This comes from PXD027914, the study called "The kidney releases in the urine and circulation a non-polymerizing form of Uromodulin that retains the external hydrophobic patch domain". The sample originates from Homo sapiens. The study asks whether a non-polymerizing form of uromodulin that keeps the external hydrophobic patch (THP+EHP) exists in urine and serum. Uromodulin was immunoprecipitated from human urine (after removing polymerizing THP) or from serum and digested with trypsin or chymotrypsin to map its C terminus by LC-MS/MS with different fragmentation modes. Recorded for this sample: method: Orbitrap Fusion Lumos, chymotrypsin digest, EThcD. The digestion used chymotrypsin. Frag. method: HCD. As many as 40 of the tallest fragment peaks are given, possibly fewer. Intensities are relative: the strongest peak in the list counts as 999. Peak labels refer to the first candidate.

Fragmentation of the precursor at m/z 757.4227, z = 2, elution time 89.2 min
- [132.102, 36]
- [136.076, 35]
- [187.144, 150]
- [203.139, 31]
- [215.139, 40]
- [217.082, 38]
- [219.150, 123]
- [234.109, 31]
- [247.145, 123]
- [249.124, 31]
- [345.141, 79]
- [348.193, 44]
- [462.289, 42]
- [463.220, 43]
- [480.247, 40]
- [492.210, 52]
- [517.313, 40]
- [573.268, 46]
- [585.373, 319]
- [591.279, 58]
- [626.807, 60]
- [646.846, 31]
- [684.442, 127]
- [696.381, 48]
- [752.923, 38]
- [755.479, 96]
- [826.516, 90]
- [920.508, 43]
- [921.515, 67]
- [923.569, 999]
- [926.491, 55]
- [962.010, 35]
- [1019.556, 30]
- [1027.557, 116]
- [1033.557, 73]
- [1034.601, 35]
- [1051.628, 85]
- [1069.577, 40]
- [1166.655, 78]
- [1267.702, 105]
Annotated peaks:
- 132.102: y1
- 585.373: y5
- 684.442: y6
- 755.479: y7
- 826.516: y8
- 923.569: y9
- 462.289: y9^2
- 1051.628: y10
- 1166.655: y11
- 1267.702: y12
- 247.145: b2
- 348.193: b3
- 463.220: b4
- 591.279: b5
- 215.139: y2-18
- 1034.601: y10-17
- 517.313: y10-18^2
- 573.268: b5-18
- 219.150: a2
- 217.082: int TD
- 249.124: int FT
- 345.141: int TDQ
- 492.210: int FTDQ
Proposed sequence: VFTDQPAAVPRVTL
Conf.: high
Calculated monoisotopic mass: 1512.8300 Da | Error: +0.5 ppm | Bond coverage: 9 of 13 | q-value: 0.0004 | Neutral mass: 1512.831 Da | Order taken from the database: V1-F2, P10-T13